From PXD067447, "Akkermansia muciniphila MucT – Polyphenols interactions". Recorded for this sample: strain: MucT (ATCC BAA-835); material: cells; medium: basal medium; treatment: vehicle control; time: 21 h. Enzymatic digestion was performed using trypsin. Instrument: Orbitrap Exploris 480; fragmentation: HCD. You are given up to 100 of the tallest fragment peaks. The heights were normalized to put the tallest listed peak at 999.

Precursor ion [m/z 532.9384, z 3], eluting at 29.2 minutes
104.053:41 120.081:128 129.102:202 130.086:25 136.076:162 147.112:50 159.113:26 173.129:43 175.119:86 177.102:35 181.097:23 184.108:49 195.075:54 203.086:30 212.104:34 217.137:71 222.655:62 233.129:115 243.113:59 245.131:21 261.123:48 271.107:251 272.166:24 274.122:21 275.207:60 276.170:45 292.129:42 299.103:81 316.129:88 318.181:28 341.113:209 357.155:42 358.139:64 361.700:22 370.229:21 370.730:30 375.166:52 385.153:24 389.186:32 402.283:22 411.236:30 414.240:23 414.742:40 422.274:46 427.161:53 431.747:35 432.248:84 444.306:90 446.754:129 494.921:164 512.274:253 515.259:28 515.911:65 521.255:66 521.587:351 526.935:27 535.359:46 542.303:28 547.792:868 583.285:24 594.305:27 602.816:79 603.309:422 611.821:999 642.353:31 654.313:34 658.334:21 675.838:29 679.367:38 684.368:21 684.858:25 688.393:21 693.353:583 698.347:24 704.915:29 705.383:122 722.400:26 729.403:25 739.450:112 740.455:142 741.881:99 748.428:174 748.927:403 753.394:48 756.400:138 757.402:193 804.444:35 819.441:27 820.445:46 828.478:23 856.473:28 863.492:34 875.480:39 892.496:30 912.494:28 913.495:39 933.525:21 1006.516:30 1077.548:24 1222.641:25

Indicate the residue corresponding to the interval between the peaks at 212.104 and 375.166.
Gap: 163.062 | Match: tyrosine (Y) | Residue mass: 163.063

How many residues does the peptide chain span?
It contains 13 residues.

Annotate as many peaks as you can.
y1 at 175.119, y3 at 444.306, y3++ at 222.655, y5 at 722.400, y5++ at 361.700, y6++ at 411.236, y7 at 892.496, y7++ at 446.754, y8++ at 512.274, y9++ at 547.792, y10 at 1222.641, y10++ at 611.821, y11++ at 693.353, y12++ at 741.881, y12+++ at 494.921, b2 at 212.104, b3 at 375.166, y4-NH3 at 542.303, y6-NH3 at 804.444, y7-NH3 at 875.480, y8-NH3 at 1006.516, y9-NH3 at 1077.548, y10-H2O++ at 602.816, y10-NH3++ at 603.309, b2-NH3 at 195.075, b3-H2O at 357.155, b3-NH3 at 358.139, a2 at 184.108, precursor-H2O+++ at 526.935, int. AM at 203.086, int. PY-CO at 233.129, int. PY at 261.123, int. AMA at 274.122, int. YQ at 292.129, immonium M at 104.053, immonium Y at 136.076

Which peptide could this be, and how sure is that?
NPYQAMAVYDRLR
Confidence: 99%
Likely interfering peptide: VSDRLAGGVGFLFKK (3+, m/z 531.98): y1 at 147.112, y2 at 275.207, y3 at 422.274, y4 at 535.359, b6 at 642.353, y6 at 739.450, b8 at 756.400, b10 at 912.494